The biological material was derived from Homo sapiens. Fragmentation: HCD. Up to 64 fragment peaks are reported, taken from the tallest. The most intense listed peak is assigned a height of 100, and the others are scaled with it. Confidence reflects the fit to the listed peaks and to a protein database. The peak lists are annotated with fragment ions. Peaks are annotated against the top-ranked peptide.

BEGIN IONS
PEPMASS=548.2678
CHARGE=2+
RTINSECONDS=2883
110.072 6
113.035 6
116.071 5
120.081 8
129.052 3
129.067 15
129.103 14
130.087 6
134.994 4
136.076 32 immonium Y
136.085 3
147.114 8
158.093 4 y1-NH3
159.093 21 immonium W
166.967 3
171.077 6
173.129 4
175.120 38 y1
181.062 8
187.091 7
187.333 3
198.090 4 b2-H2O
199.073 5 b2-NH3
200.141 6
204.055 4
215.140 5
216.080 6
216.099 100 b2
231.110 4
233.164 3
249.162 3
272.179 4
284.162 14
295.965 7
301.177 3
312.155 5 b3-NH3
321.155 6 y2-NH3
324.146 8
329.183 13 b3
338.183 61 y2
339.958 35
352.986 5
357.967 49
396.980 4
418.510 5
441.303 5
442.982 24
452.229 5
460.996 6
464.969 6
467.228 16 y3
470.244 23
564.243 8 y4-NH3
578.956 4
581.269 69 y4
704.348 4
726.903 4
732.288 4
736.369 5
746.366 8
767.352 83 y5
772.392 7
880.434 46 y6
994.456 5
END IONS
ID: TNLWNEYR
Match probability: 0.99
Mods: none
Formula: C49H70N14O15
Error: +6.0 ppm
Explained intensity: 57%
Bond coverage: 6 of 7
Source protein: EPM2A-interacting protein 1 (EPM2AIP1, Q7L775)
Organism: Homo sapiens
Observed mass: 1094.521 Da